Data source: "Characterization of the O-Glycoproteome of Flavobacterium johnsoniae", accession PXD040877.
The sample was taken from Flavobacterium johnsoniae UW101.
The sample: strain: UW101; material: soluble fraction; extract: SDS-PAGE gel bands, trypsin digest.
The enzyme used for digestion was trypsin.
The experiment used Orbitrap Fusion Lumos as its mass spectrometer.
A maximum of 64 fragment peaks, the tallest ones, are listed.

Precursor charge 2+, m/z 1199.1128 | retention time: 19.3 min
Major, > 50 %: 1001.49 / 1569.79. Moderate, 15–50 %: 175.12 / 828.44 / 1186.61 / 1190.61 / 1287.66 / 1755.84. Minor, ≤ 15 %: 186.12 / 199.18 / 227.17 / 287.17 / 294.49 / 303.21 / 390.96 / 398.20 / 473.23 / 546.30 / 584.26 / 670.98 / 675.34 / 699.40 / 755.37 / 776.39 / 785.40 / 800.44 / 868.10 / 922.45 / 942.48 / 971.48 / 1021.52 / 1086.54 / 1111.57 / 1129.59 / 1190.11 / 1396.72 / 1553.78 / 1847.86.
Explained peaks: {"y1 +R": 175.12, "y2 +K": 303.21, "y4 +NE": 546.30, "y5 +E": 675.34, "y6 +T": 776.39, "y8 +PQ": 1001.49, "y9 +K": 1129.59, "y10 +G": 1186.61, "y11 +T": 1287.66, "y14 +PNA": 1569.79, "y14++": 785.40, "y16 +GE": 1755.84, "y17++ +K": 942.48, "y19++ +TG": 1021.52, "b2 +LI": 227.17, "b7": 699.40, "b8 +E": 828.44, "b14": 1396.72, "y9-H2O": 1111.57, "a2": 199.18, "a8": 800.44, "prec-H2O++": 1190.11, "prec-NH3++": 1190.61, "internal GK": 186.12, "internal TGK": 287.17}
Leading candidate: LIETGKGEPNATGKPQTENEKR [very high]
Modified residues: none | Calculated monoisotopic mass: 2396.2296 Da | Matched intensity: 82% | Cleavages seen: 15 of 21 | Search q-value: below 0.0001 | Protein: Activator of Hsp90 ATPase homologue 1/2-like C-terminal domain-containing protein (Fjoh_4690, A5FAT8) | Neutral mass: 2396.211 Da